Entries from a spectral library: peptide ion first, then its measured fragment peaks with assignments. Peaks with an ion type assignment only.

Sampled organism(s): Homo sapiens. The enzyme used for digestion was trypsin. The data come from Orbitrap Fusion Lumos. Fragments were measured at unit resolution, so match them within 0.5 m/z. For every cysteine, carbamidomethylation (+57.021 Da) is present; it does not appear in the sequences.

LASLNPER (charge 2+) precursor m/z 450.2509
<peaks>
157.03|39 a2,
175.09|18 y1,
185.06|27 b2,
254.10|12 b3-H2O,
272.09|12 b3,
357.13|5 a4,
367.11|5 b4-H2O,
401.08|32 y3,
402.04|12 y3 iso1,
440.96|14 p-H2O(2+),
498.22|9 y4-NH3,
515.12|39 y4,
516.21|10 y4 iso1,
628.19|17 y5,
629.23|8 y5 iso1,
715.27|100 y6,
716.24|38 y6 iso1,
768.22|7 y7-H2O,
786.28|44 y7,
787.24|17 y7 iso1
</peaks>
Estimated confidence: 0.99